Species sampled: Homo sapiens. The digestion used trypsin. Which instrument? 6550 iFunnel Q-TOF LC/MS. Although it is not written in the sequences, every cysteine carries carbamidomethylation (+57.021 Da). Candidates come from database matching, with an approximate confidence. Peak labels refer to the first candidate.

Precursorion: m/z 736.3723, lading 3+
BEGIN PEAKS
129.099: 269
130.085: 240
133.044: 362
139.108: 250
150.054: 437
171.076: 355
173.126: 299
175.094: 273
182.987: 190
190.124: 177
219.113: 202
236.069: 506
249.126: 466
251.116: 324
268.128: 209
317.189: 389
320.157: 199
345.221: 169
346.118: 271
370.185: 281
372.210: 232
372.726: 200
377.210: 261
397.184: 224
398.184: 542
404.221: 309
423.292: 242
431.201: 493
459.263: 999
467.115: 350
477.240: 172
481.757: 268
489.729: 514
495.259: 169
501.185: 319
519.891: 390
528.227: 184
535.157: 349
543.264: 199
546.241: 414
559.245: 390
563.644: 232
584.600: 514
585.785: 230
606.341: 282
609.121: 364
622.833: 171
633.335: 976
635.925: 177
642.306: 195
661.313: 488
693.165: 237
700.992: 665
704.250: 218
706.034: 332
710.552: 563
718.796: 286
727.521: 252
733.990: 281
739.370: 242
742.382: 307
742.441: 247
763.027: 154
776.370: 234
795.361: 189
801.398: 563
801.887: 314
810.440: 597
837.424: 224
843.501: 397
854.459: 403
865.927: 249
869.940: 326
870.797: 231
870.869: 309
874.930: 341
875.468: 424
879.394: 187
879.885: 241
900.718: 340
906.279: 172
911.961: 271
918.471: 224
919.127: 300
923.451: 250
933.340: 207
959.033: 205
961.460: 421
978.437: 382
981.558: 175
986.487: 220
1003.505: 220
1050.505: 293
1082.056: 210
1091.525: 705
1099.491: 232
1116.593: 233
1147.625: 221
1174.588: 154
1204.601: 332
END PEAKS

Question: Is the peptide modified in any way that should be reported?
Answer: None.

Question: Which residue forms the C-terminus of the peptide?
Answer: M = methionine.

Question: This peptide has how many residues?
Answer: Length: 19 residues.

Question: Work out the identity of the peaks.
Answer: 249.126 [y2 +VM], 459.263 [y4 +PL], 606.341 [y5 +F], 1003.505 [y8 +PWN], 1116.593 [y9 +I], 477.240 [b4], 633.335 [b6 +GV], 397.184 [b7++ +C], 978.437 [b9 +GQ], 489.729 [b9++], 1091.525 [b10 +I], 1204.601 [b11 +I], 801.398 [b14++ +PWN], 874.930 [b15++ +F], 923.451 [b16++ +P], 986.487 [y8-NH3], 865.927 [b15-H2O++], 346.118 [int(CGQ)], 398.184 [int(PWN)], 642.306 [int(PWNFP)], 133.044 [C(cam) immonium]

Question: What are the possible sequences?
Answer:
- HEPIGVCGQIIPWNFPLVM 99%

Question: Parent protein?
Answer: Aldehyde dehydrogenase 1A1 (ALDH1A1, P00352), residues 157 to 175.

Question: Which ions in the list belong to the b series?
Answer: b4, b6, b7, b9, b10, b11, b14, b15 and b16.